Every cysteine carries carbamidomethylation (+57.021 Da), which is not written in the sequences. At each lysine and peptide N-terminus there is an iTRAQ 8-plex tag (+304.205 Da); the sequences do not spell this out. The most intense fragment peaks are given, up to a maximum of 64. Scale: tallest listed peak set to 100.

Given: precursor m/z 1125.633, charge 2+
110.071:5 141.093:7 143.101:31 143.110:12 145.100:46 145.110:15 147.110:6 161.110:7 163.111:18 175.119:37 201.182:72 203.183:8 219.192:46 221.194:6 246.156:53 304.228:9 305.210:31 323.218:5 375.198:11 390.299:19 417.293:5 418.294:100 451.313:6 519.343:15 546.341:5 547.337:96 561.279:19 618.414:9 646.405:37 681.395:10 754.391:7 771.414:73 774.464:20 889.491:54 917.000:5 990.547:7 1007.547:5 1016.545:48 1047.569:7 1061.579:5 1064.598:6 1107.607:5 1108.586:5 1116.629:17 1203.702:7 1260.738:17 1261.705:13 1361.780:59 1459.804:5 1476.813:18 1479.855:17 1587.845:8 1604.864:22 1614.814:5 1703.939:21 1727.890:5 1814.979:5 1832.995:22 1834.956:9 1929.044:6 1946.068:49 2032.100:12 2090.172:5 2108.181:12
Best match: LEVQDTGKPIWEAR (near certain, 99%)
Intensity explained: 62%
Bonds covered: 12 of 13
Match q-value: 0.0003
Source protein: Betaine aldehyde dehydrogenase (BADH, A0A1S6KYJ7)
Location: 104-117
Observed mass: 2249.251 Da
Peaks accounted for:
110.071 5 unassigned
141.093 7 unassigned
143.101 31 unassigned
143.110 12 unassigned
145.100 46 unassigned
145.110 15 unassigned
147.110 6 unassigned
161.110 7 unassigned
163.111 18 unassigned
175.119 37 y1
201.182 72 unassigned
203.183 8 unassigned
219.192 46 unassigned
221.194 6 unassigned
246.156 53 y2
304.228 9 unassigned
305.210 31 intact tag
323.218 5 unassigned
375.198 11 y3
390.299 19 a1
417.293 5 unassigned
418.294 100 b1
451.313 6 unassigned
519.343 15 a2
546.341 5 unassigned
547.337 96 b2
561.279 19 y4
618.414 9 a3
646.405 37 b3
681.395 10 y9^2
754.391 7 y6-NH3
771.414 73 y6
774.464 20 b4
889.491 54 b5
917.000 5 y13^2
990.547 7 b6
1007.547 5 unassigned
1016.545 48 unassigned
1047.569 7 b7
1061.579 5 unassigned
1064.598 6 unassigned
1107.607 5 unassigned
1108.586 5 unassigned
1116.629 17 parent-H2O^2
1203.702 7 y7
1260.738 17 y8
1261.705 13 unassigned
1361.780 59 y9
1459.804 5 y10-NH3
1476.813 18 y10
1479.855 17 b8
1587.845 8 y11-NH3
1604.864 22 y11
1614.814 5 unassigned
1703.939 21 y12
1727.890 5 unassigned
1814.979 5 y13-H2O
1832.995 22 y13
1834.956 9 unassigned
1929.044 6 unassigned
1946.068 49 unassigned
2032.100 12 unassigned
2090.172 5 unassigned
2108.181 12 unassigned

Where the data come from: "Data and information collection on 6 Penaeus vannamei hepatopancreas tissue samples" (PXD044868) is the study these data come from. Sample origin: Penaeus vannamei. Experimental condition: material: hepatopancreas; treatment: white spot syndrome virus infection; time: 12 h post infection. Enzyme: trypsin. These spectra were measured on Q Exactive HF.